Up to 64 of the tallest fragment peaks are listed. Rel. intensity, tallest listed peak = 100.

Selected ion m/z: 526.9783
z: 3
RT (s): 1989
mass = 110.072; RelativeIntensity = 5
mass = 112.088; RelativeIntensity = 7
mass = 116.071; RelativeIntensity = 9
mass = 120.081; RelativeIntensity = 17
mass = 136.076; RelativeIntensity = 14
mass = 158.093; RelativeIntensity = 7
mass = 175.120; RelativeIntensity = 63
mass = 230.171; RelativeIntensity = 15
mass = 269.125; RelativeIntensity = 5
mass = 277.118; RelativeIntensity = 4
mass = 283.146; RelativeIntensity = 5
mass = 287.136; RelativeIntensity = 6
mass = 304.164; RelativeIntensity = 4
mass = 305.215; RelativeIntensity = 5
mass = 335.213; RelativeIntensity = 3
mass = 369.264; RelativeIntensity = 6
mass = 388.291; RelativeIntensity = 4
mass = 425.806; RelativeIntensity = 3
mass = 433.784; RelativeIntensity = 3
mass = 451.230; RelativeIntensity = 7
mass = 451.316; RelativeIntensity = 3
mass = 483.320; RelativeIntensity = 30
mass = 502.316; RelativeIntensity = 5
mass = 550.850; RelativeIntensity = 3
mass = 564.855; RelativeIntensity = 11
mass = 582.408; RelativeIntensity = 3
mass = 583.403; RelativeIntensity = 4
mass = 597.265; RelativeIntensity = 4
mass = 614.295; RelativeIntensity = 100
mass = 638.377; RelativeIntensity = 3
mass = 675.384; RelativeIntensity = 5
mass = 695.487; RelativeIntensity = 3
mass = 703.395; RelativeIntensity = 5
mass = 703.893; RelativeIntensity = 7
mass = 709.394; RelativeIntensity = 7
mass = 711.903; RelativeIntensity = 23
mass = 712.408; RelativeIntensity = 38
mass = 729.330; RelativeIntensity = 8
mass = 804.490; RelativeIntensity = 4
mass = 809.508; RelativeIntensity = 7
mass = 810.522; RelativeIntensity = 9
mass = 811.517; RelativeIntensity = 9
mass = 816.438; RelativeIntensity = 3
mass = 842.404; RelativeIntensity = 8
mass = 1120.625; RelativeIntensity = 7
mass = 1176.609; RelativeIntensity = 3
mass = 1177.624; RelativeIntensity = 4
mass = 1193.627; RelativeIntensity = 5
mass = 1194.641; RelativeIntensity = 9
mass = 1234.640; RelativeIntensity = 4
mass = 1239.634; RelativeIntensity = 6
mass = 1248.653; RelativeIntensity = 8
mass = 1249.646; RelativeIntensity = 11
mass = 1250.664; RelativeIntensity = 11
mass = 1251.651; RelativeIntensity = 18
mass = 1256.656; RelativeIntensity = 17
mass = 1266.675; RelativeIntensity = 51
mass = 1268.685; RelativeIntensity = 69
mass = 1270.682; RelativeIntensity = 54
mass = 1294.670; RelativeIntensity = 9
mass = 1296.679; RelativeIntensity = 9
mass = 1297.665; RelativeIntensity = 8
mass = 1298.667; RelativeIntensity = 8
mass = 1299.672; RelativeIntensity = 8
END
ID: [+304.2071]-K[+304.2071]IDYFER (99%)
Formula: C61[13C]14H117N13[15N]4O19; Mass error: +4.3 ppm; Share of listed intensity explained: 37%; Backbone bonds with an ion: 6 of 6; Precursor neutral mass: 1577.913 Da
What each peak is:
R-NH3 immonium	112.088
F immonium	120.081
Y immonium	136.076
y1-NH3	158.093
y1	175.120
y2-NH3	287.136
y2	304.164
cleaved tag	305.215
b1++	369.264
b2++	425.806
y3	451.230
b3++	483.320
b4++	564.855
y4-NH3	597.265
y4	614.295
b5++	638.377
y5	729.330
y6	842.404

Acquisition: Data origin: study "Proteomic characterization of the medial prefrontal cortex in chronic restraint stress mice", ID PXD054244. Biological source: Mus musculus. Sample conditions: material: medial prefrontal cortex. Protease for the digest: trypsin. Instrument = Orbitrap Fusion Lumos.